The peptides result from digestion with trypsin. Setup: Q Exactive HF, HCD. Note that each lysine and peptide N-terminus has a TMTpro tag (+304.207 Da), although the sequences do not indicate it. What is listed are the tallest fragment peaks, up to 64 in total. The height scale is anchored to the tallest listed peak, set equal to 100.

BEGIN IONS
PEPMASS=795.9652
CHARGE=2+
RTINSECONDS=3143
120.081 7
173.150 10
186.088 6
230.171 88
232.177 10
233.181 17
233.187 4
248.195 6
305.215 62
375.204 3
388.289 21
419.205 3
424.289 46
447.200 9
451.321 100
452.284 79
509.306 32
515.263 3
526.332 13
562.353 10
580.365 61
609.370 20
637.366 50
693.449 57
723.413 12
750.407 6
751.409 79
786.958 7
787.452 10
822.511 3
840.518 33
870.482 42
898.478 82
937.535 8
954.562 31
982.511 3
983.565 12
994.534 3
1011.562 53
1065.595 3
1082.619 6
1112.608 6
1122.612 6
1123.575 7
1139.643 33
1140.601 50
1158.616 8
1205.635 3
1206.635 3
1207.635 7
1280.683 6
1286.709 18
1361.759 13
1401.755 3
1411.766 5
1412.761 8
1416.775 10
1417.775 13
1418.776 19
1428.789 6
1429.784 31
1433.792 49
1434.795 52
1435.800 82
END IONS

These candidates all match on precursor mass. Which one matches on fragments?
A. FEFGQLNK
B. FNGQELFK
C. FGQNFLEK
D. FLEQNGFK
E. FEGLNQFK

FGQNFLEK, option C.

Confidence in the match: 0.99
Labelled peaks: 451.321 [y1], 580.365 [y2], 693.449 [y3], 840.518 [y4], 954.562 [y5], 1082.619 [y6], 1139.643 [y7], 452.284 [b1], 509.306 [b2], 637.366 [b3], 751.409 [b4], 898.478 [b5], 1011.562 [b6], 1140.601 [b7], 562.353 [y2-H2O], 822.511 [y4-H2O], 937.535 [y5-NH3], 1065.595 [y6-NH3], 994.534 [b6-NH3], 1123.575 [b7-NH3], 424.289 [a1], 609.370 [a3], 723.413 [a4], 870.482 [a5], 983.565 [a6], 1112.608 [a7], 786.958 [parent-H2O++], 787.452 [parent-NH3++], 186.088 [GQ internal], 375.204 [NFL internal], 447.200 [GQNF internal], 120.081 [F immonium], 305.215 [intact tag]